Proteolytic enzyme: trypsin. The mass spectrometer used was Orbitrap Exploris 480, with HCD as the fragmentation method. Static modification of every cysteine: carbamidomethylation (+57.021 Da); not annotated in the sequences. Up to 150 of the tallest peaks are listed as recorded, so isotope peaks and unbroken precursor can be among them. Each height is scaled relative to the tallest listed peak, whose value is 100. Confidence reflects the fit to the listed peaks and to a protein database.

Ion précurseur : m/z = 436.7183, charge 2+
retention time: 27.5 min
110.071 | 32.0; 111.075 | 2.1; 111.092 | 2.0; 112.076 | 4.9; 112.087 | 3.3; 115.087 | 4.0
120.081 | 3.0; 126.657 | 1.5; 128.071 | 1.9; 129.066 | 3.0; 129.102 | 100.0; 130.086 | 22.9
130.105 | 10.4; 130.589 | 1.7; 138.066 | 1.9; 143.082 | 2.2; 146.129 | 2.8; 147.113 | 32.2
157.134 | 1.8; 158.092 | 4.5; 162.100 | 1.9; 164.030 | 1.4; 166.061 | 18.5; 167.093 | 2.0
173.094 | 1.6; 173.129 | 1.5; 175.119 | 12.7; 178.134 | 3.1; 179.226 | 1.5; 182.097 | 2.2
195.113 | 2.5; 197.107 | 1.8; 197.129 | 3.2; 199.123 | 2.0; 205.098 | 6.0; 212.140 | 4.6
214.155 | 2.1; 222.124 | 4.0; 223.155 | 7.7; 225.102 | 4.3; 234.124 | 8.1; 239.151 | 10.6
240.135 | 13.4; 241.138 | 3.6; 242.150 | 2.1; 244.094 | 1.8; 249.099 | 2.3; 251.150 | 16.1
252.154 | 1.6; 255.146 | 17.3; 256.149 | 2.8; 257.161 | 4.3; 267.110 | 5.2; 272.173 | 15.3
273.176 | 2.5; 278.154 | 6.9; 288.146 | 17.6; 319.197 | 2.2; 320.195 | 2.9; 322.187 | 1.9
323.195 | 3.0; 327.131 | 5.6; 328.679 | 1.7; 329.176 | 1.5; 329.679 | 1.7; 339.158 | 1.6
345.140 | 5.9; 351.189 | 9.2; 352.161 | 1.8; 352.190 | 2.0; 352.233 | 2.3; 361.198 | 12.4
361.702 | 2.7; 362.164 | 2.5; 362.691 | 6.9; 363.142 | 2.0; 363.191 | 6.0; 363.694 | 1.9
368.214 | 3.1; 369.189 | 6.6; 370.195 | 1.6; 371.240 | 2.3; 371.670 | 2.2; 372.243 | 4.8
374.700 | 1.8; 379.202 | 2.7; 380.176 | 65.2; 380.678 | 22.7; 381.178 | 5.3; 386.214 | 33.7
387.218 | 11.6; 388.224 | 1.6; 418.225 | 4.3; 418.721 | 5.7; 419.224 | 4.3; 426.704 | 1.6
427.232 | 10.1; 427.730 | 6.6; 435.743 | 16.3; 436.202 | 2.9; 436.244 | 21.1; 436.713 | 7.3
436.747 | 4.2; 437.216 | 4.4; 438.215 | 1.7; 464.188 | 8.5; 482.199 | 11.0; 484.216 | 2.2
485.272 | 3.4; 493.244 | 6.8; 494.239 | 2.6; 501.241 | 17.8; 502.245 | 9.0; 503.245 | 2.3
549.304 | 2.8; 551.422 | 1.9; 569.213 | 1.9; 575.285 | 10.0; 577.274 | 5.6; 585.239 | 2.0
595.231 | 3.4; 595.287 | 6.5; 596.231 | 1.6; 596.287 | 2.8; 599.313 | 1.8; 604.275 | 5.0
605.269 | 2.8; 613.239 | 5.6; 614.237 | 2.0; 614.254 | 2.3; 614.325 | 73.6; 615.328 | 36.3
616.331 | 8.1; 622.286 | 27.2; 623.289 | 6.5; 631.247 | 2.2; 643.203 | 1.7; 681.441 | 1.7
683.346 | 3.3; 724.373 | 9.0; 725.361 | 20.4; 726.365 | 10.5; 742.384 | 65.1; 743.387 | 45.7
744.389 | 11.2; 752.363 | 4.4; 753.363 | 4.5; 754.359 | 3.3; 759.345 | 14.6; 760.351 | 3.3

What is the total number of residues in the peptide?
It contains 7 residues.

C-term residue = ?
Lysine (K).

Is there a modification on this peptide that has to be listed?
No, nothing to report.

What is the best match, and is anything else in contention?
1. IHENTMK (high)

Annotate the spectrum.
110.07 is immonium H, 111.08 is immonium H 13C, 129.10 is y1-H2O, 130.09 is y1-NH3, 130.11 is y1-H2O 13C, 147.11 is y1, 223.16 is a2, 251.15 is b2, 252.15 is b2 13C, 278.15 is y2, 327.13 is internal ENT-H2O, 345.14 is internal ENT, 379.20 is y3, 380.18 is y6^2, 380.68 is y6^2 13C, 381.18 is y6^2 13C2, 482.20 is internal HENT, 493.24 is y4, 494.24 is b4, 577.27 is b5-H2O, 595.29 is b5, 596.29 is b5 13C, 604.28 is y5-H2O, 622.29 is y5, 623.29 is y5 13C, 759.35 is y6, 760.35 is y6 13C

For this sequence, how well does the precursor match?
The error is -0.2 ppm, given a calculated m/z of 436.7184.

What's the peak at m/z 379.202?
m/z 379.202 = y3; the last 3 residues (TMK), charge 1+.